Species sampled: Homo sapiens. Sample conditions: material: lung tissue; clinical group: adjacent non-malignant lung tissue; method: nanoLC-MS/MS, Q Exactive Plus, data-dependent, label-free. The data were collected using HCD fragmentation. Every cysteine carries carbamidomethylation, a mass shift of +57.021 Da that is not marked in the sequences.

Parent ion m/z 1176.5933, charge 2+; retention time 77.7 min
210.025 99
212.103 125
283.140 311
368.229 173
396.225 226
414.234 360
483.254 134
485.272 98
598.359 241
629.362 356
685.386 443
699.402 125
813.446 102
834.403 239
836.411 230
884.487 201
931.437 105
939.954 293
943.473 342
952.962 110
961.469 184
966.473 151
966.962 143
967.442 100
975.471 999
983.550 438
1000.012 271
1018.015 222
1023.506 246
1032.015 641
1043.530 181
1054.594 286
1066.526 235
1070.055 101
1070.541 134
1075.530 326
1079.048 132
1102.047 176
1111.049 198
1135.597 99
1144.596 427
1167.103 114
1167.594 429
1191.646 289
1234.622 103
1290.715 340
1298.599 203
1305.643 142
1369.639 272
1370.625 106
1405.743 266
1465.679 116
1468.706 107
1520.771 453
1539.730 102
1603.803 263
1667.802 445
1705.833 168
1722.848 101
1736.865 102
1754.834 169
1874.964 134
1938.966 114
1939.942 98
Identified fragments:
PN internal: 212.103
PNA internal: 283.140
b4-H2O: 396.225
b4: 414.234
PNALS internal: 483.254
b5: 485.272
b6: 598.359
y7: 685.386
b7: 699.402
b8: 813.446
b16++: 834.403
b9: 884.487
b18-NH3++: 931.437
b18++: 939.954
y19-NH3++: 961.469
b19-H2O++: 966.473
b19-NH3++: 966.962
b19++: 975.471
b10: 983.550
b20-NH3++: 1023.506
b20++: 1032.015
b11: 1054.594
b21-H2O++: 1066.526
b21++: 1075.530
b22-H2O++: 1102.047
b22++: 1111.049
precursor-CH4SO++: 1144.596
precursor-H2O++: 1167.594
b12: 1191.646
b13: 1290.715
y12: 1298.599
y13-CH4SO: 1305.643
y13: 1369.639
b14: 1405.743
y14: 1468.706
b15: 1520.771
b16-CH4SO: 1603.803
b16: 1667.802
y17: 1754.834
y19-CH4SO: 1874.964
y19: 1938.966
Likeliest peptide: KVADALTNAVAHVDDM(ox)PNALSAL
Confidence: very strong
Modifications: oxidation on M16; Molecular formula: C100H166N28O35S; Matched intensity: 76%; Protein match: Hemoglobin subunit alpha (HBA1, P69905); Position in protein: 62-84; Measured neutral mass: 2351.172 Da; Order not shown by the fragments: K1-D4, P17-N18